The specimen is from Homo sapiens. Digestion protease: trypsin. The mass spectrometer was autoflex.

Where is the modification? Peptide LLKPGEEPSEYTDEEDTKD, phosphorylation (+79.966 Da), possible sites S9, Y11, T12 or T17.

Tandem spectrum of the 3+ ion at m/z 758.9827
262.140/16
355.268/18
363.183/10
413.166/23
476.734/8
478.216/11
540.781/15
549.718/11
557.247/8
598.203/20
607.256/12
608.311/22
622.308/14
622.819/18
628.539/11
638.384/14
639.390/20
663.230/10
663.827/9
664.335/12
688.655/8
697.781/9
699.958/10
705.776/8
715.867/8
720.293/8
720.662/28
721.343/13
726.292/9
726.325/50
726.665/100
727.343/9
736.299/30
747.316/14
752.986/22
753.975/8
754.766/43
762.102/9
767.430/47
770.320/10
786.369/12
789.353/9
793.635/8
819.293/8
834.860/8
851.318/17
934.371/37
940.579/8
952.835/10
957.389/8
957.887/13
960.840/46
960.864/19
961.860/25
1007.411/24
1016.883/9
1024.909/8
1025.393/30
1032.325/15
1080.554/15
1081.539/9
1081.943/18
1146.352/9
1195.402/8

The answer is T12, corresponding to LLKPGEEPSEYT[Phospho]DEEDTKD. On the basis of b11(2+) at 622.308 and y8 at 1032.325, the site that fits is T12, not Y11. ion(s): b10(2+) at 540.781, y9(2+) at 598.203 and y8 at 1032.325 | fits: T12 | does not fit: S9. Localization to T12 is in line with y5 at 607.256, y6 at 736.299 and y7 at 851.318; localization to T17 is not.

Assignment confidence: high
Labelled peaks:
| m/z | ion |
|---|---|
| 726.67 | p-H3PO4(3+) 13C |
| 726.33 | p-H3PO4(3+) |
| 767.43 | b7 |
| 960.84 | y16(2+) |
| 754.77 | y12(2+) |
| 934.37 | y8-H3PO4 |
| 736.30 | y6 |
| 1007.41 | b17(2+) |
| 413.17 | PGEE internal |
| 752.99 | p-H2O(3+) |
| 598.20 | y9(2+) |
| 355.27 | b3 |
| 851.32 | y7 |
| 262.14 | y2 |
| 1032.33 | y8 |
| 540.78 | b10(2+) |
| 1080.55 | b10 |
| 622.31 | b11(2+) |
| 638.38 | b6 |
| 721.34 | b13-H3PO4(2+) |
| 607.26 | y5 |
| 478.22 | y4 |
| 363.18 | y3 |
| 770.32 | b13(2+) |
| 663.83 | b12-H3PO4(2+) |
| 834.86 | b14(2+) |
| 1195.40 | y9 |
| 705.78 | y12-H3PO4(2+) |
| 1024.91 | y17(2+) |
| 819.29 | y13(2+) |